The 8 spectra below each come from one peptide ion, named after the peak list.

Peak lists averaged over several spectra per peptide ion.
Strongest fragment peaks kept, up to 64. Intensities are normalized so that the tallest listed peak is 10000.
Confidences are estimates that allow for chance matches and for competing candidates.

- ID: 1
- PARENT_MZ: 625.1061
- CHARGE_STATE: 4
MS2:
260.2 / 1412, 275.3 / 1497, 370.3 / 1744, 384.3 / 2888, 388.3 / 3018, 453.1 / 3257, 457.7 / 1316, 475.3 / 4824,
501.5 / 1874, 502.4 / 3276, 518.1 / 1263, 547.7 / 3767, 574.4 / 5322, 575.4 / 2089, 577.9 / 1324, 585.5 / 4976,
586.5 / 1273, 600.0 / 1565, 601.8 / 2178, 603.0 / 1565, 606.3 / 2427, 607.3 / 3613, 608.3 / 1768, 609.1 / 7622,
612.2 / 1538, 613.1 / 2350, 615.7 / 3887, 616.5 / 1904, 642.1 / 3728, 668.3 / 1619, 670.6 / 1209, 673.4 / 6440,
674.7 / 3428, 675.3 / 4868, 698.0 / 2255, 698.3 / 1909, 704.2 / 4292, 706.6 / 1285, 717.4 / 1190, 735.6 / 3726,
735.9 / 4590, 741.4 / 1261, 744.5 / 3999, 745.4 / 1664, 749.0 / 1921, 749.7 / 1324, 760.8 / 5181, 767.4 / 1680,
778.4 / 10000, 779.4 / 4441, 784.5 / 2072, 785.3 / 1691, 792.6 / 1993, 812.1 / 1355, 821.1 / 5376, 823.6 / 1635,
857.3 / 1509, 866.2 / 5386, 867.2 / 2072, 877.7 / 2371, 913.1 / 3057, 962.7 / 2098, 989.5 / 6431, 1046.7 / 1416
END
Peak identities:
275.3 → y(3) +GAK
388.3 → y(4) +L
475.3 → y(5) +S
574.4 → y(6) +V
673.4 → y(7) +V
744.5 → y(8) +A
749.0 → y(16)++
792.6 → y(17)++ +S
866.2 → y(18)++ +F
668.3 → b(6)
767.4 → b(7) +V
384.3 → b(7)++
457.7 → b(8)++ +F
501.5 → b(9)++ +S
606.3 → b(11)++ +PL
706.6 → b(13)++ +SI
821.1 → b(16)++ +SAA
877.7 → b(17)++ +L
913.1 → b(18)++ +A
962.7 → b(19)++ +V
370.3 → y(4)-H2O
812.1 → b(16)-H2O++
1046.7 → b(21)-H2O++
575.4 → y(6) isotope
745.4 → y(8) isotope
Best match: NPDKNVVFSPLSISAALAVVSLGAK
Conf.: very strong
Elemental formula: C113H189N29O34
Matched intensity: 37%
Protein's organism: Rattus norvegicus
Order taken from the database: N1-V6, P10-L11, S12-I13, S14-A16, G23-K25

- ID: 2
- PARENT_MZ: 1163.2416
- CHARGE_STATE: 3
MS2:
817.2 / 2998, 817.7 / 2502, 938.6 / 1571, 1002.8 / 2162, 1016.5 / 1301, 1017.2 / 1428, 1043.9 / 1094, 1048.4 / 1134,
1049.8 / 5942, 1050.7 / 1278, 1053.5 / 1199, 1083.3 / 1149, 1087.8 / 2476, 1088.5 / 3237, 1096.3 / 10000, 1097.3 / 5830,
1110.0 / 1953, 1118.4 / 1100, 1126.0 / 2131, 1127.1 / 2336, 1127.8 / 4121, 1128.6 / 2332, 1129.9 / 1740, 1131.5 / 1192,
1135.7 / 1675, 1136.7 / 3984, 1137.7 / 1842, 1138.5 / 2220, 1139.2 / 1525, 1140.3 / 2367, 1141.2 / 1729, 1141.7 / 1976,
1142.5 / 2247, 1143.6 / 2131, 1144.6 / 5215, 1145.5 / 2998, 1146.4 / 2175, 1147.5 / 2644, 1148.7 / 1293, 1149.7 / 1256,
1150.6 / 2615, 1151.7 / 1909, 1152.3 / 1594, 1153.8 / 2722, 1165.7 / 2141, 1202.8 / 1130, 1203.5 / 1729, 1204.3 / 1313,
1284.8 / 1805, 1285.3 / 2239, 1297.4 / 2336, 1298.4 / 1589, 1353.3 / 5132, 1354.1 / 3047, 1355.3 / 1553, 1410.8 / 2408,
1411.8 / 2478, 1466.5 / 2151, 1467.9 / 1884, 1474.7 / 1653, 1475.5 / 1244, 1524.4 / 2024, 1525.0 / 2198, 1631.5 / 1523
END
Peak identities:
1053.5 → y(9)
1096.3 → y(17)++
1153.8 → y(18)++ +D
1284.8 → y(20)++ +YV
1353.3 → y(21)++ +H
1410.8 → y(22)++ +D
1474.7 → y(23)++ +Q
1524.4 → y(24)++ +V
1631.5 → y(26)++ +DV
1136.7 → b(18)++
1144.6 → y(18)-H2O++
1127.8 → b(18)-H2O++
938.6 → y(15)++ or y(8)-H2O
1049.8 → y(25)+++ or b(17)-H2O++
Best match: IIDVVQDHYVDWEQDMERYPYVGILHVR
Conf.: very strong
Elemental formula: C159H235N41O46S
Matched intensity: 33%
Order taken from the database: D3-V4, Y9-V10, W12-R18, P20-R28

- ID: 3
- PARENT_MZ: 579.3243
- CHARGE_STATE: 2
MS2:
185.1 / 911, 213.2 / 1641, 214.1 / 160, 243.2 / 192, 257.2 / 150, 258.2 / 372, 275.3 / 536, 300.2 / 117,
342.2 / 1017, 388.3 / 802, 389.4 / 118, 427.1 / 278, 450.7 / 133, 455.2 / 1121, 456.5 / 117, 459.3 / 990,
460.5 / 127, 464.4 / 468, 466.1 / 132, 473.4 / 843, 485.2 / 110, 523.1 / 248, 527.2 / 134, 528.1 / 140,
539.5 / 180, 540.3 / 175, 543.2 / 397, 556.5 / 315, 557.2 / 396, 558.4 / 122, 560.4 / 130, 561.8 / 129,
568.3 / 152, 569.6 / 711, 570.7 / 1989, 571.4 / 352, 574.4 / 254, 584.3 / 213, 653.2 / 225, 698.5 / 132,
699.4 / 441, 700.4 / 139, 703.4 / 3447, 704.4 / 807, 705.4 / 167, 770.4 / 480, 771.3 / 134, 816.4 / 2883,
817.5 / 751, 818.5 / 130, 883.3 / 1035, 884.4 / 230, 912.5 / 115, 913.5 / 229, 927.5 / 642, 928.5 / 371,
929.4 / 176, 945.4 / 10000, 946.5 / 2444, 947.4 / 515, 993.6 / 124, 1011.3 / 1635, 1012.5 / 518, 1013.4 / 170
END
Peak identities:
275.3 → y(2) +QK
388.3 → y(3) +L
459.3 → y(4) +A
574.4 → y(5) +D
703.4 → y(6) +E
816.4 → y(7) +L
945.4 → y(8) +E
473.4 → y(8)++
213.2 → b(2) +LV
342.2 → b(3) +E
455.2 → b(4) +L
584.3 → b(5) +E
699.4 → b(6) +D
770.4 → b(7) +A
258.2 → y(2)-NH3
557.2 → y(5)-NH3
927.5 → y(8)-H2O
185.1 → a(2)
389.4 → y(3) isotope
700.4 → b(6) isotope
704.4 → y(6) isotope
771.3 → b(7) isotope
817.5 → y(7) isotope
946.5 → y(8) isotope
Best match: LVELEDALQK
Conf.: very strong
Elemental formula: C51H88N12O18
Matched intensity: 71%
Protein's organism: Rattus norvegicus
Order taken from the database: L1-V2, Q9-K10

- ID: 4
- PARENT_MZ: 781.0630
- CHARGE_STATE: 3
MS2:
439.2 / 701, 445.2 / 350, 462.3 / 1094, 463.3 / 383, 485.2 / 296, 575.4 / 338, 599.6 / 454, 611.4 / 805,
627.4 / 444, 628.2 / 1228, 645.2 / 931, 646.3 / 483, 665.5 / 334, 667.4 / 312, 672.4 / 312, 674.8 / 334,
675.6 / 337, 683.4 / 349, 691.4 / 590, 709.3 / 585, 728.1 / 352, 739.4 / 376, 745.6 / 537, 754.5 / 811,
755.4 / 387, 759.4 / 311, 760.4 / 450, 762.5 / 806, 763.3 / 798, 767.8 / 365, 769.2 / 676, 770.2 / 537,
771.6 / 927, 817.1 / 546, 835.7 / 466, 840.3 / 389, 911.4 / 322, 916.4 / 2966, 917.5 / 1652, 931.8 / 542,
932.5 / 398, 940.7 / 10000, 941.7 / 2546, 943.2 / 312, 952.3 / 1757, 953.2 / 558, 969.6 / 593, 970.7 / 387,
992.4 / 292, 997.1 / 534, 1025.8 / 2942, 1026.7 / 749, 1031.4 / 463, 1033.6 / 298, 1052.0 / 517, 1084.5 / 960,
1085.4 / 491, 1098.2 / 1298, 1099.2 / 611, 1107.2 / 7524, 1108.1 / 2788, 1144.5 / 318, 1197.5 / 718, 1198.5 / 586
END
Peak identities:
439.2 → y(3) +YEK
611.4 → y(5) +GD
739.4 → y(6) +K
840.3 → y(7) +T
969.6 → y(8) +E
1084.5 → y(9) +D
1197.5 → y(10) +L
691.4 → y(12)++ +AI
940.7 → y(16)++
997.1 → y(17)++ +I
1025.8 → y(18)++ +G
1107.2 → y(19)++ +Y
462.3 → b(4)
672.4 → b(6) +PL
1144.5 → b(10)
952.3 → b(17)++
1033.6 → b(18)++ +Y
1098.2 → b(19)++ or y(19)-H2O++
463.3 → b(4) isotope
970.7 → y(8) isotope
1085.4 → y(9) isotope
1198.5 → y(10) isotope
Best match: KYGIPLC(cam)QAILDETKGDYEK
Conf.: very strong
Elemental formula: C104H165N25O34S
Matched intensity: 53%
Protein's organism: Rattus norvegicus
Order taken from the database: P5-L6, C7-Q8, A9-I10, G16-D17, E19-K20

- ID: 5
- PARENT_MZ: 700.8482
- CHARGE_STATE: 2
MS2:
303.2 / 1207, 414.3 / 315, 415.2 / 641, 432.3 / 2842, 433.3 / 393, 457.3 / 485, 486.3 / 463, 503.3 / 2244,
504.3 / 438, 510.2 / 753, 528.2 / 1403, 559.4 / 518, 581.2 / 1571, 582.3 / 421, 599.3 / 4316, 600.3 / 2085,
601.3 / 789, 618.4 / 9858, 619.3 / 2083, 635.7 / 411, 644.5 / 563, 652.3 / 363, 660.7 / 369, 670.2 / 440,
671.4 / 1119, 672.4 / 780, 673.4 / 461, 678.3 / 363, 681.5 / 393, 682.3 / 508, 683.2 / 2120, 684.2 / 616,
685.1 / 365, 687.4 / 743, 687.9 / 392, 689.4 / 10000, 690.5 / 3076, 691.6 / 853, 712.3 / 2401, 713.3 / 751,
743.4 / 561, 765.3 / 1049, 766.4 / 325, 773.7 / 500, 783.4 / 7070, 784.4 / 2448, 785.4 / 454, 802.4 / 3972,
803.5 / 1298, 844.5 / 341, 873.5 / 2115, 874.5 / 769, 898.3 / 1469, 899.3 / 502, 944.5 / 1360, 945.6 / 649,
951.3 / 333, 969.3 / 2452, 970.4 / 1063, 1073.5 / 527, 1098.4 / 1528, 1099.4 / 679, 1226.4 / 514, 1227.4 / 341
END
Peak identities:
432.3 → y(4)
503.3 → y(5) +A
689.4 → y(6) +W
802.4 → y(7) +L
599.3 → b(4)
712.3 → b(5) +L
898.3 → b(6) +W
969.3 → b(7) +A
1226.4 → b(10) +ISG
414.3 → y(4)-H2O
415.2 → y(4)-NH3
671.4 → y(6)-H2O
581.2 → b(4)-H2O
951.3 → b(7)-H2O
433.3 → y(4) isotope
504.3 → y(5) isotope
600.3 → b(4) isotope
690.5 → y(6) isotope
713.3 → b(5) isotope
803.5 → y(7) isotope
899.3 → b(6) isotope
970.4 → b(7) isotope
1227.4 → b(10) isotope
Best match: HM(ox)QWLWAISGR
Conf.: very strong
Elemental formula: C64H93N19O15S
Matched intensity: 48%
Order taken from the database: H1-W4, I8-G10

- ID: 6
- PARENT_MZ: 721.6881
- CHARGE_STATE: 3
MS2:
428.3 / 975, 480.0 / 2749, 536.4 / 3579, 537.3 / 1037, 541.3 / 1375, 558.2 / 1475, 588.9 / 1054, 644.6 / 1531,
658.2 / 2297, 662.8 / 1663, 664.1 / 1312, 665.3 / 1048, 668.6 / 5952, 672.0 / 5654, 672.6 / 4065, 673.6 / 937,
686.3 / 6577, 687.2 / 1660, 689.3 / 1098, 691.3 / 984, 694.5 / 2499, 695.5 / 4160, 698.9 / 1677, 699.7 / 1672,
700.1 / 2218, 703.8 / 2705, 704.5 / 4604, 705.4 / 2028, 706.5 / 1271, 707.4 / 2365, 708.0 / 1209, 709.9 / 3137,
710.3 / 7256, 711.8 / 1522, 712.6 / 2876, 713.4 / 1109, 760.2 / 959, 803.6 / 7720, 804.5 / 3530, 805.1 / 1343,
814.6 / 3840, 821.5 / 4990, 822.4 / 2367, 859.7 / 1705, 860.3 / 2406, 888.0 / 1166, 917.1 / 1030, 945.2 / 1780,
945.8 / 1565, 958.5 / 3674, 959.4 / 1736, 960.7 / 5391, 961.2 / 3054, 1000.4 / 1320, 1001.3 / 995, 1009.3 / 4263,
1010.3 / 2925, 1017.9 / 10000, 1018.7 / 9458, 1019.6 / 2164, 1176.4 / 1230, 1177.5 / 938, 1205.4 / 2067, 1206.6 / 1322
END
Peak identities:
536.4 → y(4)
821.5 → y(7) +VGE
958.5 → y(8) +H
480.0 → y(8)++
588.9 → y(10)++ +SM
760.2 → y(13)++ +TIQ
803.6 → y(14)++ +S
860.3 → y(15)++ +I
917.1 → y(16)++ +N
960.7 → y(17)++ +S
1017.9 → y(18)++ +D
558.2 → b(5)
672.0 → b(12)++
814.6 → b(15)++ +VGE
888.0 → b(16)++ +F
945.2 → b(17)++ +N
1009.3 → b(18)++ +Q
428.3 → b(4)-NH3
541.3 → b(5)-NH3
712.6 → b(13)-H2O++
537.3 → y(4) isotope
822.4 → y(7) isotope
959.4 → y(8) isotope
Best match: KDSNISTIQSMHVGEFNQK
Conf.: very strong
Elemental formula: C91H147N27O32S
Matched intensity: 41%
Protein's organism: Rattus norvegicus
Order taken from the database: T7-Q9, S10-M11, V13-E15

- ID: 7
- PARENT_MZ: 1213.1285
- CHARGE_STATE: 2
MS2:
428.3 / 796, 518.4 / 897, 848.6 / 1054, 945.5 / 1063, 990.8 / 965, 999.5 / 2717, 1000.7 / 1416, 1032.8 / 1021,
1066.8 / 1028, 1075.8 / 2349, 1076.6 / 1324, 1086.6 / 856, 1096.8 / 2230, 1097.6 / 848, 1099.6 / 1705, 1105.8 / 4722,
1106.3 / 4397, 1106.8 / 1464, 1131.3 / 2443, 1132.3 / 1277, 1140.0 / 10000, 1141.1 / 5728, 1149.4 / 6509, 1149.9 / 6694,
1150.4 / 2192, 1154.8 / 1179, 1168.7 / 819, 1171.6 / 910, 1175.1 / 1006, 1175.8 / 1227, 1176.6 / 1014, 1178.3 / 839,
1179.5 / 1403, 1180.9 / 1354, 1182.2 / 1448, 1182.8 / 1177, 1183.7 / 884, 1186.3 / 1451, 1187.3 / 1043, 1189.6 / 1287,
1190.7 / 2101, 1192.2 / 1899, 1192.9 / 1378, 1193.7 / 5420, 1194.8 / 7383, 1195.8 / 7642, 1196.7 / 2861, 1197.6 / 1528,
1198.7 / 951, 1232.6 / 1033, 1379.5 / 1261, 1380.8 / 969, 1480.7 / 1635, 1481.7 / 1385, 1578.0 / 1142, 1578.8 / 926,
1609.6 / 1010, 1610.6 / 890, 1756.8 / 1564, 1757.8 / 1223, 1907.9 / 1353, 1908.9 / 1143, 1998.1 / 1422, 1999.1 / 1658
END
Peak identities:
518.4 → y(4)
848.6 → y(7) +SKD
1232.6 → y(11)
1379.5 → y(12) +F
1480.7 → y(13) +T
1609.6 → y(14) +E
1756.8 → y(15) +F
1998.1 → y(17) +LK
999.5 → y(17)++
1105.8 → y(19)++ +PD
1149.4 → y(20)++ +S
428.3 → b(4)
945.5 → b(8)
1193.7 → b(10) +TF
1578.0 → b(14)
1907.9 → b(17) +SKD
1075.8 → b(19)++ +EL
1140.0 → b(20)++ or y(20)-H2O++
1481.7 → y(13) isotope
1578.8 → b(14) isotope
1610.6 → y(14) isotope
1757.8 → y(15) isotope
1908.9 → b(17) isotope
1999.1 → y(17) isotope
Best match: KSPDLKFETFPTSVSKDELEK
Conf.: very strong
Elemental formula: C109H173N25O37
Matched intensity: 40%
Protein's organism: Rattus norvegicus
Order taken from the database: P3-D4, L5-K6, P11-V14, S15-D17, E18-L19, E20-K21

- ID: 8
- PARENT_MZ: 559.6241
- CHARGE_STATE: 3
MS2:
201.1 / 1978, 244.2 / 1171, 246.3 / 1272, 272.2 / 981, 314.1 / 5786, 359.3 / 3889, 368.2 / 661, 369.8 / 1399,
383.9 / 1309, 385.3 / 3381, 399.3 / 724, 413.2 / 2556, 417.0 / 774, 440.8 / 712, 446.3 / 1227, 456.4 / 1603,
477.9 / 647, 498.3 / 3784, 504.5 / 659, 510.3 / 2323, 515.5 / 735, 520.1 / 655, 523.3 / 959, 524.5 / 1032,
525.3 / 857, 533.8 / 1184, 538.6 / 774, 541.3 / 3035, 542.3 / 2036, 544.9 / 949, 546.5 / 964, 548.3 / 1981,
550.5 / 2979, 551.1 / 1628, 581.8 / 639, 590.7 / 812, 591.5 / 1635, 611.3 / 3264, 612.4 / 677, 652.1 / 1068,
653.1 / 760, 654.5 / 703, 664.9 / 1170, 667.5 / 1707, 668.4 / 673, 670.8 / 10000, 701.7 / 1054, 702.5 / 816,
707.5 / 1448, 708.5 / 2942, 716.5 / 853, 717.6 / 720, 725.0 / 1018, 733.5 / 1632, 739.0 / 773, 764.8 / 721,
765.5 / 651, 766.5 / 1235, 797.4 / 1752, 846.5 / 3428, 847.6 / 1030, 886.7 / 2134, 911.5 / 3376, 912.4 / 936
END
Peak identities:
498.3 → y(3) +C(cam)YR
611.3 → y(4) +L
797.4 → y(5) +W
399.3 → y(5)++
911.5 → y(6) +N
456.4 → y(6)++
725.0 → y(11)++
667.5 → b(6)
766.5 → b(7) +V
383.9 → b(7)++
440.8 → b(8)++ +N
533.8 → b(9)++ +W
590.7 → b(10)++ +L
670.8 → b(11)++ +C(cam)
201.1 → a(2)
668.4 → b(6) isotope
912.4 → y(6) isotope
Best match: LDKPNVVNWLC(cam)YR
Conf.: very strong
Elemental formula: C76H117N21O20S
Matched intensity: 34%
Protein's organism: Rattus norvegicus
Order taken from the database: L1-D2, K3-V6, Y12-R13

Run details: The sample is from Rattus norvegicus. The peptide ions were fragmented by CID. Fragment tolerance: 0.5 m/z.